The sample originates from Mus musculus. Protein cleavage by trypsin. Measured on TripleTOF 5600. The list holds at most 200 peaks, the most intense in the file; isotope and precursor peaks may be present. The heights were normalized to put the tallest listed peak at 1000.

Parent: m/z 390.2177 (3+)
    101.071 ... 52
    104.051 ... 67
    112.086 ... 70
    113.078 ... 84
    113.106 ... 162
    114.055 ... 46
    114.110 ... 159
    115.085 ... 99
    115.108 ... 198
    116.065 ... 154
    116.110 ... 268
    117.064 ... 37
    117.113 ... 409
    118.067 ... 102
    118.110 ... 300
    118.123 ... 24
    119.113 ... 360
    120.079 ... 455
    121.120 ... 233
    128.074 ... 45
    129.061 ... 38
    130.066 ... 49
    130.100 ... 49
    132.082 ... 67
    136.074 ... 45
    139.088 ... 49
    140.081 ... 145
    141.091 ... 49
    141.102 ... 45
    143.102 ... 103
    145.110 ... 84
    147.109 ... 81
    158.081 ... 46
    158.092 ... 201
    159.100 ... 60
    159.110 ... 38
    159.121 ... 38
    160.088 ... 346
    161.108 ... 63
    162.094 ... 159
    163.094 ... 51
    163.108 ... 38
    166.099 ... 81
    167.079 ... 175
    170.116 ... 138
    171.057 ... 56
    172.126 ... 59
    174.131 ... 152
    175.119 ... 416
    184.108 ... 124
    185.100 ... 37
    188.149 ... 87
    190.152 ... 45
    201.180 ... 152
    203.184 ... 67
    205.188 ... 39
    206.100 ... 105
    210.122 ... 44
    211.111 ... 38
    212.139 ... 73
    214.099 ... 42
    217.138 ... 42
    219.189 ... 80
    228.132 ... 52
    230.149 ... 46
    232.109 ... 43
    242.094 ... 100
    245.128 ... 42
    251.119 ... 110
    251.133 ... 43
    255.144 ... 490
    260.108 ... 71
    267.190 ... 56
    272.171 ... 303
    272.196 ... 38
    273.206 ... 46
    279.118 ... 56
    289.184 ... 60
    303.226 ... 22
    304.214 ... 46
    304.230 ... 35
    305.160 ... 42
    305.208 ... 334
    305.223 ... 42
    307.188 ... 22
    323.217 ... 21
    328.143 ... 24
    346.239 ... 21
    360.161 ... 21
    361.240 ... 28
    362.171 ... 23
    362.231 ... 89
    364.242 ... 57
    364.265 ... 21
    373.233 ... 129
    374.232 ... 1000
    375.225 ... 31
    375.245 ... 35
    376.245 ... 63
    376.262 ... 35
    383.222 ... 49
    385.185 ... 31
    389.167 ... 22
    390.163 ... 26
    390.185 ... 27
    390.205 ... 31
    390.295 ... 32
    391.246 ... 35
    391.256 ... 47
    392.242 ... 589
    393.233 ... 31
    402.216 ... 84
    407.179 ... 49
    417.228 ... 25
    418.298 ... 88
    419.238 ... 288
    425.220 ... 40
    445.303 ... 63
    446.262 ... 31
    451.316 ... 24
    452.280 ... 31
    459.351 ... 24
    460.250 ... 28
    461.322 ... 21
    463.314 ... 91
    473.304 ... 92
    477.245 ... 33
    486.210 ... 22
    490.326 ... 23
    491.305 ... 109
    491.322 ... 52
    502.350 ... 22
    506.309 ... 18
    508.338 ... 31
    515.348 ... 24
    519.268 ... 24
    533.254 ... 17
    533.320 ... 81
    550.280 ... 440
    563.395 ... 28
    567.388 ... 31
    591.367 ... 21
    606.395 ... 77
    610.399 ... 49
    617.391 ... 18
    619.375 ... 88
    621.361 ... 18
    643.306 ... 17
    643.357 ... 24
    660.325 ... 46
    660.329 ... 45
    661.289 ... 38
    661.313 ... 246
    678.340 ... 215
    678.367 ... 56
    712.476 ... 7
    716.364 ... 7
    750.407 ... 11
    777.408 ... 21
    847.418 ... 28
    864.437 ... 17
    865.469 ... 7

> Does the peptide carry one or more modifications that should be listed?
Yes, namely an iTRAQ 8-plex tag on the N-terminus.

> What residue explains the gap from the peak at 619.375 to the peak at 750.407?
A residue mass of 131.040, that of methionine (M), matches the observed gap of 131.032.

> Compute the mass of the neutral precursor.
Mass (neutral) 1167.631 Da, computed as (m/z − 1.00728) × 3.

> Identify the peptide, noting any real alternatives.
  [+304.2054]-SVQMFPR: 99%

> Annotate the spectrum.
101.071 = Q immonium; 104.051 = M immonium; 112.086 = R-NH3 immonium; 113.106 = tag reporter; 114.110 = tag reporter; 115.108 = tag reporter; 116.110 = tag reporter; 117.113 = tag reporter; 118.110 = tag reporter; 119.113 = tag reporter; 121.120 = tag reporter; 128.074 = y2-NH3 2+; 158.092 = y1-NH3; 175.119 = y1; 210.122 = y3 2+; 255.144 = y2-NH3; 272.171 = y2; 364.242 = a1; 392.242 = b1; 402.216 = y3-NH3; 419.238 = y3; 463.314 = a2; 473.304 = b2-H2O; 491.305 = b2; 533.254 = y4-NH3; 550.280 = y4; 591.367 = a3; 619.375 = b3; 661.313 = y5-NH3; 678.340 = y5; 750.407 = b4; 777.408 = y6

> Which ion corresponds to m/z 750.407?
The peak at m/z 750.407 comes from b4, that is, the first 4 residues (SVQM), charge 1+.

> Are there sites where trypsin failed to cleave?
Zero.